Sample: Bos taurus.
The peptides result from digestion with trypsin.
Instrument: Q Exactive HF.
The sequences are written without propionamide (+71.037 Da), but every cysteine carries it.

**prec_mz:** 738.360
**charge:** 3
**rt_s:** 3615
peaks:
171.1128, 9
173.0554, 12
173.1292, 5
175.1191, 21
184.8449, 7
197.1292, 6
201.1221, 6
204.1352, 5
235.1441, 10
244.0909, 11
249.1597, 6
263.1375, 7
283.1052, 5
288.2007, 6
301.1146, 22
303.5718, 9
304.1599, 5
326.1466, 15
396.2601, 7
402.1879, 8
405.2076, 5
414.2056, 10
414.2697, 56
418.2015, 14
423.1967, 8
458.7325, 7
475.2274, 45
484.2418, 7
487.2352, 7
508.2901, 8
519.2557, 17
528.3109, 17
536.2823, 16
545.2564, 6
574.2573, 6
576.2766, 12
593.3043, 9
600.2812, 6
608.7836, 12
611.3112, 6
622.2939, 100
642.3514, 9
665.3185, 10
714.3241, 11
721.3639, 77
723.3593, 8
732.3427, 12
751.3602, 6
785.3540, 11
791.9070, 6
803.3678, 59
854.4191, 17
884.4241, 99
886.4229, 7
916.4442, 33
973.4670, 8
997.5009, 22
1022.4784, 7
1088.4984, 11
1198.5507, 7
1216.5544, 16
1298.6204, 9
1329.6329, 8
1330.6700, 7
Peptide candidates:
1. TFHTSSAAIGDQLYVFGGGER - 99%
Chemical formula: C98H145N27O32
Theoretical neutral mass: 2212.0549 Da
Intensity explained: 69%
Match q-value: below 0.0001
Observed mass: 2212.058 Da
Ion assignments: 175.12 -> y1 +R | 304.16 -> y2 +E | 418.20 -> y4 +GG | 475.23 -> y5 +G | 622.29 -> y6 +F | 721.36 -> y7 +V | 884.42 -> y8 +Y | 997.50 -> y9 +L | 487.24 -> b4 | 574.26 -> b5 +S | 732.34 -> b7 +SA | 803.37 -> b8 +A | 402.19 -> b8^2 | 916.44 -> b9 +I | 458.73 -> b9^2 | 973.47 -> b10 +G | 1088.50 -> b11 +D | 1216.55 -> b12 +Q | 608.78 -> b12^2 | 1329.63 -> b13 +L | 665.32 -> b13^2 | 714.32 -> b7-H2O | 785.35 -> b8-H2O | 1198.55 -> b12-H2O | 600.28 -> b12-NH3^2 | 171.11 -> internal IG | 173.06 -> internal GD | 235.14 -> internal YV-CO | 244.09 -> internal DQ | 263.14 -> internal YV | 301.11 -> internal GDQ | 326.15 -> internal HTS